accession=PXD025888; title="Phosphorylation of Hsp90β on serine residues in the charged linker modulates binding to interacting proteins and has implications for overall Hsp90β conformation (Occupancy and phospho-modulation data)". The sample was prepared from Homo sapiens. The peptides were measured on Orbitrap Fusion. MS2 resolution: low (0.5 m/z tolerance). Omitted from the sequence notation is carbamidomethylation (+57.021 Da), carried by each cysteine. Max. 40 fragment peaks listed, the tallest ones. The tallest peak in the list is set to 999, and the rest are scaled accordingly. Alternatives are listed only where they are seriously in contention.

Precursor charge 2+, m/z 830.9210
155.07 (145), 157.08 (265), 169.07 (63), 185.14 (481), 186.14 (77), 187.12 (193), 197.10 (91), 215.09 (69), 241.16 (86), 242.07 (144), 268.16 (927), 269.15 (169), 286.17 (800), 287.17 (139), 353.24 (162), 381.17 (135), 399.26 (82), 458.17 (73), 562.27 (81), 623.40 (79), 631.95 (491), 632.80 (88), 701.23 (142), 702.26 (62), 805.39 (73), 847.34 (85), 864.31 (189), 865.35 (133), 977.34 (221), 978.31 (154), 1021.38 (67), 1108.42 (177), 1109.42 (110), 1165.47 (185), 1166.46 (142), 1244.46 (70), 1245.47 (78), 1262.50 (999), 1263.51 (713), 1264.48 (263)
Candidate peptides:
1) ALTLPGSSENEYIMK[+8.0142] 99%
PTMs: a heavy SILAC label on K15; Formula: C66[13C]6H117N15[15N]2O25S; Intensity explained: 67%; From protein: Exportin-2 (CSE1L, P55060); Protein positions: 560-574; Taxon: Homo sapiens; Stretches of unproven order: A1-L2, T3-L4, S8-E9, N10-E11, Y12-M14
Fragment assignments:
155.07 145 y1+
157.08 265 a2+
169.07 63 unassigned
185.14 481 b2+
186.14 77 unassigned
187.12 193 unassigned
197.10 91 unassigned
215.09 69 unassigned
241.16 86 unassigned
242.07 144 unassigned
268.16 927 b3-H2O+ or y2-H2O+
269.15 169 unassigned
286.17 800 b3+ or y2+
287.17 139 unassigned
353.24 162 unassigned
381.17 135 b4-H2O+ or y3-H2O+
399.26 82 y3+ or b4+
458.17 73 unassigned
562.27 81 y4+
623.40 79 unassigned
631.95 491 y11++
632.80 88 unassigned
701.23 142 unassigned
702.26 62 unassigned
805.39 73 y6+
847.34 85 unassigned
864.31 189 unassigned
865.35 133 unassigned
977.34 221 unassigned
978.31 154 unassigned
1021.38 67 y8+
1108.42 177 y9+
1109.42 110 y9+ isotope
1165.47 185 y10+
1166.46 142 y10+ isotope
1244.46 70 unassigned
1245.47 78 unassigned
1262.50 999 y11+
1263.51 713 y11+ isotope
1264.48 263 unassigned